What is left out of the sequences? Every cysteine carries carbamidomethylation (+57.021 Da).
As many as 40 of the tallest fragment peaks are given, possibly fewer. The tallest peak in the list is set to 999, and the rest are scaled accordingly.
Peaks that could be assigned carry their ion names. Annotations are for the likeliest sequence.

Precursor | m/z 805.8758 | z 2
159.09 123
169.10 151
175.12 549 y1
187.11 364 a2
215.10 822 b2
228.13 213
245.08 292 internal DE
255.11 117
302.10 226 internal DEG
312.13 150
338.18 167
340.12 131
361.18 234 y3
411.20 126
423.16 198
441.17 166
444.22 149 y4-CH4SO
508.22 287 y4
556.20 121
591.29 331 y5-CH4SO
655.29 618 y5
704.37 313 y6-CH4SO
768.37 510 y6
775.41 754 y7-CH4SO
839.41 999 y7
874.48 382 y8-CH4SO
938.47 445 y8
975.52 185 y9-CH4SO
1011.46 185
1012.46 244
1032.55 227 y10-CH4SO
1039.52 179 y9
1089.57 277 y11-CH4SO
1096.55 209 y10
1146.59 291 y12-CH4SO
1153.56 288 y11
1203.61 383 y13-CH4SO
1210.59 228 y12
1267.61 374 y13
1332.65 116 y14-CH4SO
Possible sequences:
* VDEGGGGTVALFM(+15.99)ADR, 0.99
Modified residues: oxidation on M13
Molecular formula: C67H107N19O25S
Backbone bonds with an ion: 13 of 15
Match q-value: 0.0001
From protein: M18 family aminopeptidase (lap, B5Y7J5)
Location: 405-420
Taxon: Coprothermobacter proteolyticus
Order not fixed by the main ion series: V1-D2, A14-D15

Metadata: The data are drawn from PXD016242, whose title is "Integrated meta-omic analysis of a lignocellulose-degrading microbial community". Sample conditions: organism: SEM1b microbial consortium (Ruminiclostridium thermocellum, Coprothermobacter proteolyticus, Methanothermobacter thermautotrophicus and others); material: cells from culture; medium: spruce cellulose medium; time: 18 h. Protein digestion was performed with trypsin. How were the spectra acquired? On Q Exactive, using HCD.